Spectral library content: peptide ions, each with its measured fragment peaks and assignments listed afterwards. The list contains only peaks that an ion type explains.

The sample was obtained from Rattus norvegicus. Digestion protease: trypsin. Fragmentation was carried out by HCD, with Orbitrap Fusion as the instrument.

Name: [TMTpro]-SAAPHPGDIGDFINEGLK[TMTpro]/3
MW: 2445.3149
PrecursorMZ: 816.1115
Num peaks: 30
120.081 5 imm. F
207.124 11 int. PH-CO
235.119 11 int. PH
270.109 36 int. PGD
305.215 15 intact tag
383.193 6 int. PGDI
384.720 19 b5^2+
392.247 13 b1
440.214 6 int. PGDIG
451.320 45 y1
461.757 5 b7^2+
463.284 28 b2
506.326 9 a3
519.271 40 b8^2+
534.321 100 b3
555.241 20 int. PGDIGD
564.404 8 y2
575.813 5 b9^2+
604.323 5 b10^2+
621.426 32 y3
631.374 10 b4
661.837 30 b11^2+
735.371 10 b12^2+
735.873 10 b12^2+ isotope
740.438 22 a5
750.469 10 y4
768.433 44 b5
864.511 21 y5
977.595 6 y6
1124.664 5 y7
Match probability: 99%

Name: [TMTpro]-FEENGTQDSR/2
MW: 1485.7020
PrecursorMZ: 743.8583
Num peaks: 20
158.092 7 y1-NH3
175.119 11 y1
244.140 2 y2-H2O
245.124 8 y2-NH3
262.151 100 y2
305.214 6 intact tag
360.151 2 y3-NH3
377.178 4 y3
424.288 4 a1
452.283 9 b1
581.325 7 b2
663.305 4 y6
710.368 7 b3
760.321 4 y7-NH3
777.348 9 y7
824.410 5 b4
881.431 5 b5
906.391 6 y8
1035.431 4 y9
1225.564 7 b8
Match probability: 99%

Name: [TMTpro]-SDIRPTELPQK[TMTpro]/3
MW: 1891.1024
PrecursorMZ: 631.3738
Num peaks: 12
305.215 27 intact tag
338.719 14 y3^2+
339.203 14 int. LPQ
388.734 10 b4^2+
392.246 17 b1
451.320 40 y1
507.273 100 b2
552.304 16 b7^2+
676.431 50 y3
693.425 79 y9^2+
759.432 15 b4-NH3
1116.655 13 y7
Match probability: 99%

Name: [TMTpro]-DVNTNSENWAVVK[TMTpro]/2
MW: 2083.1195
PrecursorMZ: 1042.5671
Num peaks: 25
159.092 13 imm. W
305.214 32 intact tag
420.241 60 b1
451.320 100 y1
491.314 11 a2
519.309 27 b2
550.388 55 y2
633.353 31 b3
649.456 38 y3
706.405 5 a4
716.390 5 b4-H2O
720.494 26 y4
734.400 16 b4
848.442 19 b5
906.572 10 y5
935.476 11 b6
1064.518 14 b7
1161.535 5 b8-NH3
1178.560 27 b8
1236.692 5 y8
1336.644 6 a9
1364.637 12 b9
1418.648 7 b10-NH3
1435.676 14 b10
1534.748 9 b11
Match probability: 99%

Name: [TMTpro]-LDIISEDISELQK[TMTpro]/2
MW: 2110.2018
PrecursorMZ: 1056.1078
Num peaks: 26
305.214 32 intact tag
332.109 5 int. SED
390.304 18 a1
418.298 35 b1
451.320 52 y1
533.325 100 b2
561.368 4 y2-H2O
562.352 7 y2-NH3
579.378 26 y2
618.414 8 a3
646.409 43 b3
692.463 21 y3
731.498 4 a4
759.493 31 b4
821.505 7 y4
846.525 6 b5
908.537 14 y5
1021.621 9 y6
1047.604 5 precursor-NH3^2+
1090.595 22 b7
1091.598 23 b7 isotope
1136.647 5 y7
1203.678 5 b8
1204.683 7 b8 isotope
1352.722 7 y9
1353.726 10 y9 isotope
Match probability: 99%